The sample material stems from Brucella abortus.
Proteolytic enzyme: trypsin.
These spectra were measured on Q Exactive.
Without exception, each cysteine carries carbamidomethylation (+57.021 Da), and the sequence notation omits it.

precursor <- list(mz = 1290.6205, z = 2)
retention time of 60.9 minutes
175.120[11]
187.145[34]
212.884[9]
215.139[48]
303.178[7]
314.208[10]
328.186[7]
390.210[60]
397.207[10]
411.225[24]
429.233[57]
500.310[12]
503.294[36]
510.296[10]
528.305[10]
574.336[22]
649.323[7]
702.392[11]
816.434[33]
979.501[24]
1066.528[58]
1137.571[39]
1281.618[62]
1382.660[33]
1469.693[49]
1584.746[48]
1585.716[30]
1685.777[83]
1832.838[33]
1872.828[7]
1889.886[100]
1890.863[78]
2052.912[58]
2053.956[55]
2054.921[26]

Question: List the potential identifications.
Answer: TLVDVYGFTDSTGSASYNQALSQR
P(correct): 99%
Could also be: none

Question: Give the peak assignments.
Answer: y1 at 175.12, a2 at 187.15, b2 at 215.14, y2 at 303.18, b3 at 314.21, LVD internal at 328.19, y3 at 390.21, b4-18 at 411.23, b4 at 429.23, a5 at 500.31, y4 at 503.29, b5-18 at 510.30, b5 at 528.31, y5 at 574.34, y6 at 702.39, y7 at 816.43, y8 at 979.50, y9 at 1066.53, y10 at 1137.57, y12 at 1281.62, y13 at 1382.66, y14 at 1469.69, y15 at 1584.75, y16 at 1685.78, y17 at 1832.84, y18-17 at 1872.83, y18 at 1889.89, y19 at 2052.91

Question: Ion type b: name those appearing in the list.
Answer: b2, b3, b4 and b5.

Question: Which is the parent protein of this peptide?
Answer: OmpA family protein (BruAb1_1209, Q57CT7), residues 142 to 165.

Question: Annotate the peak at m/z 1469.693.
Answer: m/z 1469.693 corresponds to y14, i.e. the last 14 residues (STGSASYNQALSQR), charge 1+.

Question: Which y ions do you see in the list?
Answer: y1, y2, y3, y4, y5, y6, y7, y8, y9, y10, y12, y13, y14, y15, y16, y17, y18 and y19.